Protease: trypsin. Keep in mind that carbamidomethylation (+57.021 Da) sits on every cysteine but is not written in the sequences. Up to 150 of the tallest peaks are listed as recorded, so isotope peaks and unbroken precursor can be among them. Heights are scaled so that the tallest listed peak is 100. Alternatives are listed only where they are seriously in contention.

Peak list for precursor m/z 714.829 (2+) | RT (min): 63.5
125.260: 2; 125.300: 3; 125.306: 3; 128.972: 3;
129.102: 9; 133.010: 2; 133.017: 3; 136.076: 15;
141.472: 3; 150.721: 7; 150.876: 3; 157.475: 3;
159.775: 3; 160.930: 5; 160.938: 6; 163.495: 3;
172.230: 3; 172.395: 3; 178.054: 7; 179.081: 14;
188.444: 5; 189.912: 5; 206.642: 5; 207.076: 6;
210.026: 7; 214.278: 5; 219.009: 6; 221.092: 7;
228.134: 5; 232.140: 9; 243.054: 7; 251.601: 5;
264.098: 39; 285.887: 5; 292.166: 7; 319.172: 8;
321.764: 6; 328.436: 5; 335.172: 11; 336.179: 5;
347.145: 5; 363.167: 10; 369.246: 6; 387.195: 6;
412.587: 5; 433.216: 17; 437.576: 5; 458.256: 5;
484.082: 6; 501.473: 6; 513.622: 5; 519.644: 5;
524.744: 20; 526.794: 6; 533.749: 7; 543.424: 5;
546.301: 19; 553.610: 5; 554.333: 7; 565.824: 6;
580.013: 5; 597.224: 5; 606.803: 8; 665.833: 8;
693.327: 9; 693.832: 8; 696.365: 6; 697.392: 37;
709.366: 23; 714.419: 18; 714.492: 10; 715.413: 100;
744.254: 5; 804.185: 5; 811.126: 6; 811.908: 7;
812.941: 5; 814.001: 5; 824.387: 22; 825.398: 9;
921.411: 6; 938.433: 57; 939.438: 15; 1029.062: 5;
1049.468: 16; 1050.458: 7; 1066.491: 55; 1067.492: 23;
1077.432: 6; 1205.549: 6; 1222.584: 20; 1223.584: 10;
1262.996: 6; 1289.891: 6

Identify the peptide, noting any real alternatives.
(carb)-YGVQNDYLNSGR (85%)

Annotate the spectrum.
  232.14 y2+
  319.17 y3+
  433.22 y4+
  546.30 y5+
  709.37 y6+
  824.39 y7+
  938.43 y8+
  1066.49 y9+
  533.75 y9++
  1222.58 y11+
  207.08 b1+
  264.10 b2+
  363.17 b3+
  921.41 y8-NH3+
  1049.47 y9-NH3+
  524.74 y9-H2O++
  1205.55 y11-NH3+
  179.08 a1+
  335.17 a3+
  228.13 int VQ
  136.08 imm. Y
  939.44 y8+ M+1
  1067.49 y9+ M+1
  1223.58 y11+ M+1

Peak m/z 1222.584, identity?
The peak at m/z 1222.584 comes from y11+, that is, the last 11 residues (GVQNDYLNSGR), charge 1+.

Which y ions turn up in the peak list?
y2, y3, y4, y5, y6, y7, y8, y9 and y11.

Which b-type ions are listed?
b1, b2 and b3.